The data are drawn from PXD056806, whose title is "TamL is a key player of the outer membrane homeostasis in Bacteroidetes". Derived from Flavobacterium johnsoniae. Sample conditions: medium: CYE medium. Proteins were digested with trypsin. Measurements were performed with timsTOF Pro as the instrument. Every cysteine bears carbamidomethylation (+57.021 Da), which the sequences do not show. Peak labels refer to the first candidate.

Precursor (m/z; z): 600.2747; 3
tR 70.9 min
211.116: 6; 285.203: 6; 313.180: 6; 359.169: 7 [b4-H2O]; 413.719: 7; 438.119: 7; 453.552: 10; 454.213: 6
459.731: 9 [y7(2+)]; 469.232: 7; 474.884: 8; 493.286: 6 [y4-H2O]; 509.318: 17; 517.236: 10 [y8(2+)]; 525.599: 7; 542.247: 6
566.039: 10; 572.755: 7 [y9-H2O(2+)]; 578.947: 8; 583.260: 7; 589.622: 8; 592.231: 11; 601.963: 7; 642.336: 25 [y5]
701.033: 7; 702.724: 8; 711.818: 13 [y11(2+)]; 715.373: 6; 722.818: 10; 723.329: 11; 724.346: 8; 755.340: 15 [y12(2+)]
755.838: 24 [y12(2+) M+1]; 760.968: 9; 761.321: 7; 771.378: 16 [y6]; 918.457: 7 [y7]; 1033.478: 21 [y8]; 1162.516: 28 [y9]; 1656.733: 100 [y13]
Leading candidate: AAFSM[+15.9949]LEDFEMNLHK
Assignment confidence: confident, 99%
Alternatives: none found
Modified residues: oxidation on M5
Formula: C79H119N19O25S2
Calculated mass: 1797.8066 Da
Error: -2.4 ppm
Explained intensity: 58%
Bonds covered: 8 of 14
Source protein: Regulator of cell morphogenesis and NO signaling (SAMN05444388_11232, A0A1M6ZMF3)
Order taken from the database: M5-L6, M11-K15